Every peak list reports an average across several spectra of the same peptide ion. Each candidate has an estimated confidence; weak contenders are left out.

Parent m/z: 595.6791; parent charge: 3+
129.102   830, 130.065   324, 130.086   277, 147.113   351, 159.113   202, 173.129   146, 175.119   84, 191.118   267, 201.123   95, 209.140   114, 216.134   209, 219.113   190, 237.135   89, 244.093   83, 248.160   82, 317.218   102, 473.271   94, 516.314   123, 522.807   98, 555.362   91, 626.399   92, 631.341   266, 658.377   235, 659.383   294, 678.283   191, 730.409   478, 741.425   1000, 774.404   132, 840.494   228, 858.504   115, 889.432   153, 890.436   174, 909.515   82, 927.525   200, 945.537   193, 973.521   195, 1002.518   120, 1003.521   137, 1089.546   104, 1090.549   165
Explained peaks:
129.102 → y1-H2O
130.086 → y1-NH3
147.113 → y1
159.113 → y3++
216.134 → int. SK
244.093 → int. DQ
317.218 → y3
473.271 → y9++
516.314 → y5
522.807 → y10++
555.362 → b5
626.399 → b6
631.341 → y6
730.409 → y7
741.425 → b7
840.494 → b8
858.504 → y8
909.515 → b9-H2O
927.525 → b9
945.537 → y9
Best match: LRVSVADVSKVDQAGLK (99%)
Modifications: none
Formula: C77H137N23O25
Theoretical neutral mass: 1784.0156 Da
Backbone bonds with an ion: 10 of 16
Protein: PTS system glucose-specific EIICB component (ptsG, P69786)
Protein positions: 425-441
Stretches of unproven order: L1-V5, Q13-A14, G15-L16

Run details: The sample originates from Escherichia coli. Fragmentation used: HCD.